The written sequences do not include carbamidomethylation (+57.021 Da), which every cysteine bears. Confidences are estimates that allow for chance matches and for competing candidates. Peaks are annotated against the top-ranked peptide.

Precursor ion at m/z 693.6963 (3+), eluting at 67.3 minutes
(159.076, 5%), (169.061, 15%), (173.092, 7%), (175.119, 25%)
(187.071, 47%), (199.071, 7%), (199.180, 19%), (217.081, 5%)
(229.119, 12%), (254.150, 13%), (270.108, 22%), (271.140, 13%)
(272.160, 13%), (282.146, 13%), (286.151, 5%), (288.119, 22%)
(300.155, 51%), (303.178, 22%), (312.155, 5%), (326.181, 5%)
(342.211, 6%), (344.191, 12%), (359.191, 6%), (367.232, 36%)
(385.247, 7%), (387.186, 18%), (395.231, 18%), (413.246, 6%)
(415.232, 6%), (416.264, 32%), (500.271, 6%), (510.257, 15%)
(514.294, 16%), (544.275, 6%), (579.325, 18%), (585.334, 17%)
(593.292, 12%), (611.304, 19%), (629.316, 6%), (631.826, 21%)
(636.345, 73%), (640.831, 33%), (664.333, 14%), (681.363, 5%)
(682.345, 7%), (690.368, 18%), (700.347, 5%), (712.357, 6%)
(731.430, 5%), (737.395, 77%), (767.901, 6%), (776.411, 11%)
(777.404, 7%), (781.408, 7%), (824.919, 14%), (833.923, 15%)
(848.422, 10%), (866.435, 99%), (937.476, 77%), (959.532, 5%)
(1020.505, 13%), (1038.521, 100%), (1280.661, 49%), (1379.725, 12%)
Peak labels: 175.119 y1 +R, 303.178 y2 +Q, 416.264 y3 +I, 579.325 y4 +Y, 636.345 y5 +G, 737.395 y6 +T, 866.435 y7 +E, 937.476 y8 +A, 1038.521 y9 +T, 1280.661 y10 +K(gg), 640.831 y10++, 1379.725 y11 +V, 690.368 y11++, 776.411 y13++ +TA, 833.923 y14++ +D, 187.071 b2 +EG, 300.155 b3 +L, 629.316 b6 +IDT, 700.347 b7 +A, 286.151 y2-NH3, 848.422 y7-H2O, 1020.505 y9-H2O, 631.826 y10-H2O++, 681.363 y11-H2O++, 767.901 y13-NH3++, 824.919 y14-H2O++, 169.061 b2-H2O, 282.146 b3-H2O, 395.231 b4-H2O, 510.257 b5-H2O, 611.304 b6-H2O, 682.345 b7-H2O, 781.408 b8-H2O, 159.076 a2, 272.160 a3, 173.092 internal TA, 199.071 internal DT-H2O, 217.081 internal DT, 229.119 internal ID, 270.108 internal DTA-H2O, 288.119 internal DTA, 326.181 internal K(gg)T-H2O, 342.211 internal VK(gg), 344.191 internal K(gg)T, 387.186 internal DTAV, 415.232 internal K(gg)TA, 544.275 internal K(gg)TAE
Proposed sequence: EGLIDTAVK(gg)TAETGYIQR
Chance of being right: 99%
Calculated mass: 2078.0644 Da
Matched intensity: 85%
Bond coverage: 16 of 17
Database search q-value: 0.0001
Species: Mus musculus

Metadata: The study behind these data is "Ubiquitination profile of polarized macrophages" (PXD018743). The sample is from Mus musculus. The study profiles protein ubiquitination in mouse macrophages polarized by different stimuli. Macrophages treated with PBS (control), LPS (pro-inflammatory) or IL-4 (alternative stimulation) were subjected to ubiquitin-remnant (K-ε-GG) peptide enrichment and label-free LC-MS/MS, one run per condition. The sample: material: macrophages; treatment: vehicle (PBS); extract: K-ε-GG ubiquitin remnant peptide enrichment. The digest was prepared with trypsin. MS/MS on Q Exactive, fragmentation by HCD.